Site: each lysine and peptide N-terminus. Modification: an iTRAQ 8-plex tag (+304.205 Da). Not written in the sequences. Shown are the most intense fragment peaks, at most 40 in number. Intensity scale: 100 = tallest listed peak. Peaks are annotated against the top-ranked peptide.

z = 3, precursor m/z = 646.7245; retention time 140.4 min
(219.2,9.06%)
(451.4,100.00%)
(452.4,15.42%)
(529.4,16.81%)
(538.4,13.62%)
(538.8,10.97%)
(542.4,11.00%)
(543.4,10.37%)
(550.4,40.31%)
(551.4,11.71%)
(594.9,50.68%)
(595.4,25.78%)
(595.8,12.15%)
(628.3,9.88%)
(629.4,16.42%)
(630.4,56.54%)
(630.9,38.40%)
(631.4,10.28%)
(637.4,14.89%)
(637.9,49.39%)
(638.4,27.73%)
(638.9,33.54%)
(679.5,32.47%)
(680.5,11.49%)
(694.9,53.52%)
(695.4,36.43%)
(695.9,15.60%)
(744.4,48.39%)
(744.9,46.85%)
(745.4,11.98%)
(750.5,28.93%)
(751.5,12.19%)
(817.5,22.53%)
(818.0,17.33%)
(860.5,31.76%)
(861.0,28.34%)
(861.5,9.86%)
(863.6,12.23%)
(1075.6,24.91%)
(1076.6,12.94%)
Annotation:
m/z 451.4: y1
m/z 694.9: b11++
m/z 594.9: y8++ or b9++
m/z 744.4: b12++
m/z 550.4: y2
m/z 750.5: y4 or b5
m/z 1075.6: y7
m/z 529.4: y7-H2O++
m/z 452.4: y1 isotope
m/z 538.4: y7++
m/z 1076.6: y7 isotope
m/z 863.6: b6
m/z 551.4: y2 isotope
Match: AAFVGLPVEEAVK (70%); or anything else (30%)
Observed mass: 1937.152 Da

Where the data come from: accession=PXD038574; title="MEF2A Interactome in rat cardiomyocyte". Sample from Rattus norvegicus. Affinity purification of Flag-tagged MEF2A from primary neonatal rat cardiomyocytes was used to define the MEF2A interactome. Recorded for this sample: strain: Sprague Dawley; material: primary neonatal cardiomyocytes; treatment: anti-Flag immunoprecipitation; medium: DMEM/F12 with 10% fetal bovine serum; mixed conditions: 3 Flag-MEF2A transfected and 3 non-transfected control IPs. The digest was prepared with trypsin. Fragment spectra were generated by CID and measured on Orbitrap Fusion. Fragments were measured at unit resolution, so match them within 0.5 m/z.